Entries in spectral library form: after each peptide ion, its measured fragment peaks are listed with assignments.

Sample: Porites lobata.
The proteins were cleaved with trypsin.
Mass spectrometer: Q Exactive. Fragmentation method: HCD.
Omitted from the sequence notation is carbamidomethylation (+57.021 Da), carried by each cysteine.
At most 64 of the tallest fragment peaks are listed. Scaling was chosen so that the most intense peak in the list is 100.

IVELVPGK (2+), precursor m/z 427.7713
69.071 ... 3, 70.066 ... 10 <P immonium>, 72.081 ... 24 <V immonium>, 74.061 ... 2, 84.045 ... 1 <E-H2O immonium>, 84.081 ... 4 <K-NH3 immonium>, 86.097 ... 100 <L/I immonium>, 87.056 ... 1
101.071 ... 3, 102.055 ... 2 <E immonium>, 110.072 ... 1, 120.081 ... 16, 129.102 ... 6 <y1-H2O>, 130.086 ... 3 <y1-NH3>, 136.076 ... 5, 143.118 ... 6
147.113 ... 7 <y1>, 155.082 ... 1 <internal PG>, 159.091 ... 1, 169.133 ... 2 <internal VP-CO>, 171.113 ... 2, 173.092 ... 1, 173.128 ... 2, 175.119 ... 2
183.113 ... 1, 183.149 ... 1, 185.165 ... 64 <a2>, 191.118 ... 3, 197.128 ... 2 <internal VP>, 199.180 ... 6, 201.123 ... 13 <internal VE-CO>, 204.134 ... 5 <y2>
207.112 ... 1, 213.160 ... 17 <b2>, 215.139 ... 4 <internal EL-CO>, 227.175 ... 3, 229.118 ... 5 <internal VE>, 229.155 ... 5, 243.134 ... 5 <internal EL>, 244.166 ... 2
267.149 ... 8, 281.113 ... 3, 283.176 ... 4 <y3-H2O>, 295.144 ... 1, 296.197 ... 1, 301.187 ... 73 <y3>, 306.072 ... 2, 306.185 ... 2
314.207 ... 2 <a3>, 320.069 ... 1, 321.174 ... 4, 342.202 ... 6 <b3>, 400.255 ... 5 <y4>, 402.245 ... 2, 430.230 ... 1, 470.308 ... 1
501.314 ... 2, 513.339 ... 2 <y5>, 544.288 ... 1, 624.369 ... 1 <y6-H2O>, 629.370 ... 1, 641.340 ... 2, 642.383 ... 9 <y6>, 741.447 ... 2 <y7>
ID confidence: 0.99

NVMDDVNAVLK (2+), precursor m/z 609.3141
86.097 ... 3 <L/I immonium>, 87.056 ... 2 <a1>, 88.040 ... 8 <D immonium>, 97.394 ... 3, 104.053 ... 7 <M immonium>, 111.612 ... 2, 120.081 ... 1, 127.087 ... 5
129.102 ... 2 <y1-H2O>, 130.086 ... 2 <y1-NH3>, 141.102 ... 10, 147.113 ... 4 <y1>, 155.118 ... 1, 169.097 ... 13, 186.124 ... 100 <a2>, 187.107 ... 1
197.092 ... 1 <b2-NH3>, 203.121 ... 2, 214.118 ... 28 <b2>, 242.186 ... 1 <y2-H2O>, 247.075 ... 1 <internal MD>, 260.197 ... 4 <y2>, 285.155 ... 2 <internal VNA>, 345.159 ... 3 <b3>
359.265 ... 3 <y3>, 362.102 ... 1 <internal MDD>, 400.183 ... 2 <internal DVNA>, 430.302 ... 2 <y4>, 499.250 ... 1, 515.210 ... 4, 544.344 ... 4 <y5>, 557.284 ... 2
614.278 ... 2, 643.414 ... 4 <y6>, 646.249 ... 3, 728.289 ... 1, 745.319 ... 2, 758.438 ... 5 <y7>, 873.466 ... 13 <y8>, 1004.507 ... 31 <y9>
1014.490 ... 1, 1113.560 ... 3
ID confidence: 0.99

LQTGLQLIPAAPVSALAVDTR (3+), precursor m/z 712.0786
147.113 ... 7, 159.092 ... 14, 169.097 ... 46 <internal PA>, 169.134 ... 44 <internal PV-CO>, 175.119 ... 9 <y1>, 187.144 ... 5, 197.128 ... 20 <internal PV>, 199.181 ... 12 <internal LI-CO>
201.123 ... 8, 210.025 ... 15, 217.137 ... 9, 227.175 ... 6 <internal LI>, 230.113 ... 9 <internal QT>, 233.165 ... 6, 240.134 ... 52 <internal PAA>, 242.150 ... 18 <b2>
266.150 ... 14 <internal PVS-H2O>, 272.160 ... 6 <internal TGL>, 276.167 ... 100 <y2>, 284.160 ... 12 <internal PVS>, 299.171 ... 6 <internal GLQ>, 308.106 ... 6, 337.187 ... 12 <internal PAAP>, 343.198 ... 7 <b3>
355.198 ... 10 <internal APVS>, 355.233 ... 6 <internal LQL>, 391.194 ... 10 <y3>, 400.219 ... 11 <b4>, 412.255 ... 5 <internal GLQL>, 436.255 ... 8 <internal PAAPV>, 468.282 ... 8 <internal PVSAL>, 490.262 ... 17 <y4>
495.292 ... 5 <b5-H2O>, 505.278 ... 5, 511.252 ... 5, 513.303 ... 17 <b5>, 514.791 ... 19 <y10++>, 539.320 ... 5 <internal PVSALA>, 561.299 ... 43 <y5>, 623.352 ... 7 <b6-H2O>
624.335 ... 9 <b6-NH3>, 626.387 ... 14, 634.354 ... 13 <y13++>, 641.362 ... 16 <b6>, 674.383 ... 34 <y6>, 703.340 ... 5, 736.435 ... 16 <b7-H2O>, 737.423 ... 11 <b7-NH3>
739.472 ... 6, 745.420 ... 21 <y7>, 754.446 ... 24 <b7>, 817.383 ... 5, 832.451 ... 64 <y8>, 849.520 ... 12 <b8-H2O>, 867.529 ... 27 <b8>, 931.521 ... 17 <y9>
964.454 ... 8, 1028.573 ... 71 <y10>, 1099.609 ... 10 <y11>, 1106.657 ... 17 <b11>, 1170.648 ... 6 <y12>, 1178.584 ... 7, 1225.601 ... 5, 1267.700 ... 44 <y13>
ID confidence: 0.99